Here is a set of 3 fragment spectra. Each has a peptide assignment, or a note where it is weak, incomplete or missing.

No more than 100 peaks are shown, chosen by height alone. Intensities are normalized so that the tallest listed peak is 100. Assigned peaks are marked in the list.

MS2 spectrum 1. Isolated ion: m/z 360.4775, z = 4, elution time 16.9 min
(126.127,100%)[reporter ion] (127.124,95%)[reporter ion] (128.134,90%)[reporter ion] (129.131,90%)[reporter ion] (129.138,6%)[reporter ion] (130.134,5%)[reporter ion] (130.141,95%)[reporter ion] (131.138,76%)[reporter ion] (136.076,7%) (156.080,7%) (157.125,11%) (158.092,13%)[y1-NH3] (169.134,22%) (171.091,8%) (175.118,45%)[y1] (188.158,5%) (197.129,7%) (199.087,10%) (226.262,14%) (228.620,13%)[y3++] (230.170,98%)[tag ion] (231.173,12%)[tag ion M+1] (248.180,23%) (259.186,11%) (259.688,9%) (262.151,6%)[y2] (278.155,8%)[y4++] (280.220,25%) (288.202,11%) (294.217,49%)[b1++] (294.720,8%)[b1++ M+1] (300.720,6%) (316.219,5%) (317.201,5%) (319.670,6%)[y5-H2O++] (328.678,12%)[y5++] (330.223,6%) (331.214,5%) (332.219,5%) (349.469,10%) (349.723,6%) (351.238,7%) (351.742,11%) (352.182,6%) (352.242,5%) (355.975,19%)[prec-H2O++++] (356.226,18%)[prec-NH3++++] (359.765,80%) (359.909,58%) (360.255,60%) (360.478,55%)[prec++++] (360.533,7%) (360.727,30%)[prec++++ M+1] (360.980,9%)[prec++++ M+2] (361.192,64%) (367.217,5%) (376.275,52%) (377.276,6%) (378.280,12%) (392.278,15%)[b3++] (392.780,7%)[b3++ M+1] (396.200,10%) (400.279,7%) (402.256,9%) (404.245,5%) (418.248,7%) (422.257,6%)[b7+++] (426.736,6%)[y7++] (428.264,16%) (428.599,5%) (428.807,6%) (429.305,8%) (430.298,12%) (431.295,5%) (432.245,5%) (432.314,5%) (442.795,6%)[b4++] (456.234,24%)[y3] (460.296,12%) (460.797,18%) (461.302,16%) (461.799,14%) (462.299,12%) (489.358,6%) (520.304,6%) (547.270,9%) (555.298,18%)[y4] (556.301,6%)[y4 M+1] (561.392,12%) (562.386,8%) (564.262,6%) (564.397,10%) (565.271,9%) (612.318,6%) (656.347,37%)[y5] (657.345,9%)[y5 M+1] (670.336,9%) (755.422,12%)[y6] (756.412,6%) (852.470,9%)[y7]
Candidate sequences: {"[+229.1629]-K[+229.1629]PVTVH[+57.0215]SR": "good"}
Protein match: Large ribosomal subunit protein eL19 (RPL19, P84098) | Organism: Homo sapiens

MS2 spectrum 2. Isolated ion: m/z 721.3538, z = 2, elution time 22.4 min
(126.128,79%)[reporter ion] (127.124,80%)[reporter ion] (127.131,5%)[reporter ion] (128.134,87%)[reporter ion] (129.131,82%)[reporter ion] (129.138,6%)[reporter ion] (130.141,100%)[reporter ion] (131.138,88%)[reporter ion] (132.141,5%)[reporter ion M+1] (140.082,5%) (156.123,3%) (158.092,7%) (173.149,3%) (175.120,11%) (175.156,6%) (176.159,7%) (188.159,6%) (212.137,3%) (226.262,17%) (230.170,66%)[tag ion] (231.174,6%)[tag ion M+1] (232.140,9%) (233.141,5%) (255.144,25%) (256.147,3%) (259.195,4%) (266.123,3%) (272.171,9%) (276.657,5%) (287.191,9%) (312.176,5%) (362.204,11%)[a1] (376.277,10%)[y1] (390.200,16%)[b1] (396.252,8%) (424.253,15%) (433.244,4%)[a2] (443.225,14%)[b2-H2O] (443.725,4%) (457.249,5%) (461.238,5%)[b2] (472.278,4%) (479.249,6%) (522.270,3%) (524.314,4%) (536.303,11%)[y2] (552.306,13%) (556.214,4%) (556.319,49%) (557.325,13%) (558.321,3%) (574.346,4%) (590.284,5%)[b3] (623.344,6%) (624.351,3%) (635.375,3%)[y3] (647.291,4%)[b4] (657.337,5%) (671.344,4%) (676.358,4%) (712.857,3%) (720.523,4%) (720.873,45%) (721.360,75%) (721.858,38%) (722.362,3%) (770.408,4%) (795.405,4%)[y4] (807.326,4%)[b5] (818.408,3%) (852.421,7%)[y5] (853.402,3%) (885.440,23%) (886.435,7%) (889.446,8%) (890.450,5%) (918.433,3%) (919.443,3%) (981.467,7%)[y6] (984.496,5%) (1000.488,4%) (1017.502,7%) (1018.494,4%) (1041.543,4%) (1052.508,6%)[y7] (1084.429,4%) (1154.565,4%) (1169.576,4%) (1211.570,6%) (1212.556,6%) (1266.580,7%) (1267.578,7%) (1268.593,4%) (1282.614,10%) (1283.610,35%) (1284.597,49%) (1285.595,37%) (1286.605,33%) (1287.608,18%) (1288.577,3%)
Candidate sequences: {"[+229.1629]-C[+57.0215]AQ[+0.9840]GC[+57.0215]VC[+57.0215]K[+229.1629]": "firm"}

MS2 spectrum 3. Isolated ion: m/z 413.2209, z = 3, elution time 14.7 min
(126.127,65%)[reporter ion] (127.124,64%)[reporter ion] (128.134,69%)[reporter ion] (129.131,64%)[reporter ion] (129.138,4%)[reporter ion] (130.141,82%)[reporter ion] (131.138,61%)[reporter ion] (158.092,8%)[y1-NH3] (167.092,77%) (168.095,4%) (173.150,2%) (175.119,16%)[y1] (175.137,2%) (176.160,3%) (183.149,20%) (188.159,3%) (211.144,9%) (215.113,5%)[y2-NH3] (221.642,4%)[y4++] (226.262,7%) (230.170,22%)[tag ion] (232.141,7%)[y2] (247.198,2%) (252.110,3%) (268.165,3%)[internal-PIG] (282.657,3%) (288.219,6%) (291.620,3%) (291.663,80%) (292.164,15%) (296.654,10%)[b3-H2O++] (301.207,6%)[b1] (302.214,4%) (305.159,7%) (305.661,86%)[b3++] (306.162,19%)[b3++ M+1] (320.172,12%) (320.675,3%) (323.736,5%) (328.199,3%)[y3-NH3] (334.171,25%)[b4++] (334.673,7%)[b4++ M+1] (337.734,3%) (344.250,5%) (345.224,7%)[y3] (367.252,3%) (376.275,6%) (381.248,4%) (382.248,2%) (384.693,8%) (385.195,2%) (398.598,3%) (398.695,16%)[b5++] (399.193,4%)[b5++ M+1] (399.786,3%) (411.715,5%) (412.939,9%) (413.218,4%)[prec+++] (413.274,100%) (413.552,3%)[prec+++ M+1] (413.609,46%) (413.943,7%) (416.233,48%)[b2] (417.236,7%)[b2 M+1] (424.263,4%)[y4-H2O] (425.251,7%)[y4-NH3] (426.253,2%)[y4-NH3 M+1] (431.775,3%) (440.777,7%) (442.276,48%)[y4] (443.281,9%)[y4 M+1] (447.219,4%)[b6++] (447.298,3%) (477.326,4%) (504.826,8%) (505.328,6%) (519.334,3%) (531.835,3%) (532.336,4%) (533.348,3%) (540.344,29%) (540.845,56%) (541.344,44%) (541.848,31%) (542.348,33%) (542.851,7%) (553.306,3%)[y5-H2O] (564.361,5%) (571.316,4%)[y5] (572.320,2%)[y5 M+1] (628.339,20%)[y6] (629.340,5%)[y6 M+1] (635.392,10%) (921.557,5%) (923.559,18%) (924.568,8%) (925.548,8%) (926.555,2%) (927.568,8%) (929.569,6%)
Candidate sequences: {"[+229.1629]-ADH[+57.0215]GEPIGR": "fair"}

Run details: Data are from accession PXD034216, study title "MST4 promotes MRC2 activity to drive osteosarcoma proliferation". The origin of the sample is Homo sapiens. Conditions of this sample: strain: SaOS-2; material: osteosarcoma cells; tmt mix: MST4 overexpression and empty vector control, three replicates each. Proteins were digested with trypsin. The instrument was Orbitrap Fusion, and the fragmentation method was HCD.